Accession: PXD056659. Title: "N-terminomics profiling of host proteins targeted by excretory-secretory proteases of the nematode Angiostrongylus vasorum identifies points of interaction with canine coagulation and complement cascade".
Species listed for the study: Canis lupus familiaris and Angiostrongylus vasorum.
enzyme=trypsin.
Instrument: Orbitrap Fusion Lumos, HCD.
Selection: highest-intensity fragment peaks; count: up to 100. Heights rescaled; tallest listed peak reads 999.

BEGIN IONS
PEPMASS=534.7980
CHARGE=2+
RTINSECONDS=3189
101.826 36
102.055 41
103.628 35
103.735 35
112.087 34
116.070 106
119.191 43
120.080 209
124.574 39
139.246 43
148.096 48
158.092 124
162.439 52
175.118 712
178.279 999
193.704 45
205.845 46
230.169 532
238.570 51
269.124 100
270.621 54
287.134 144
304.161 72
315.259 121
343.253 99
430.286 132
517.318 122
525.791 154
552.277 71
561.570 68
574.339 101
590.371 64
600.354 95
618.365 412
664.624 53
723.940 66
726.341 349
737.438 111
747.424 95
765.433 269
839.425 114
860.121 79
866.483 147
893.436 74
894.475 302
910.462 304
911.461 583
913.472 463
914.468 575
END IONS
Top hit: (+229.16)-ISSTFER [confident]
Explained intensity: 51%
Bond coverage: 6 of 6
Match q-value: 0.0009
Protein: Apolipoprotein C-I (APOC1, P56595)
Measured neutral mass: 1067.581 Da
Residues whose order the peaks leave open: none
Peaks accounted for:
| m/z | ion |
|---|---|
| 175.118 | y1 |
| 304.161 | y2 |
| 552.277 | y4 |
| 726.341 | y6 |
| 343.253 | b1 |
| 430.286 | b2 |
| 517.318 | b3 |
| 618.365 | b4 |
| 765.433 | b5 |
| 894.475 | b6 |
| 158.092 | y1-NH3 |
| 287.134 | y2-NH3 |
| 600.354 | b4-H2O |
| 747.424 | b5-H2O |
| 315.259 | a1 |
| 590.371 | a4 |
| 737.438 | a5 |
| 866.483 | a6 |
| 525.791 | precursor-H2O²⁺ |
| 102.055 | Imm-E |
| 112.087 | Imm-R-NH3 |
| 120.080 | Imm-F |
| 230.169 | tag ion |